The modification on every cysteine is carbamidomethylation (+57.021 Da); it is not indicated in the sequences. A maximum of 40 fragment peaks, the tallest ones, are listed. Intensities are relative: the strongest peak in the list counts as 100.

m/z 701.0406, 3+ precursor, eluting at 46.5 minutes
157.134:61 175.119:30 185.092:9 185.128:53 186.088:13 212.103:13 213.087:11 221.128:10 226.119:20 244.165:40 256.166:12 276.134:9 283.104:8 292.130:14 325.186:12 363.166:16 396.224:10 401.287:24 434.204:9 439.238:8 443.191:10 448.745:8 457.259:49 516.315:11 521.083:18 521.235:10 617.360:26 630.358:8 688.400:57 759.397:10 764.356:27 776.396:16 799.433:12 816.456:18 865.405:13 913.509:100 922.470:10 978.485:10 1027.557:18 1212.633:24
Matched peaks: [(913.51, "y8"), (157.13, "a2"), (688.40, "y6"), (185.13, "b2"), (457.26, "y8(2+)"), (175.12, "y1"), (617.36, "y5"), (401.29, "y3"), (1212.63, "y11"), (226.12, "internal-PQ"), (1027.56, "y9"), (816.46, "y7"), (363.17, "internal-AYQ"), (776.40, "b8"), (292.13, "internal-YQ"), (212.10, "internal-NP"), (186.09, "internal-GQ"), (799.43, "y7-17"), (256.17, "b3"), (325.19, "b4-18"), (516.32, "y4"), (396.22, "b5-18"), (434.20, "internal-AYQA"), (448.75, "y8-17(2+)")]
Candidates:
#1 ALASAYQAIGQNPQATDLIR (99%)
Mods: none
Chemical formula: C91H149N27O30
Cleavages seen: 12 of 19
Source protein: Soluble lytic murein transglycosylase SdpA (sdpA, A0A0H3C7P1)
Precursor neutral mass: 2100.100 Da
Order not fixed by the main ion series: A1-L2, S4-A8, G10-Q11

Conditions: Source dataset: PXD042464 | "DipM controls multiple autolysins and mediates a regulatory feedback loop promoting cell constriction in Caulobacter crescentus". The sample was prepared from Caulobacter vibrioides. The proteins were cleaved with trypsin. The instrument in this experiment was Q Exactive Plus; ions were fragmented by HCD.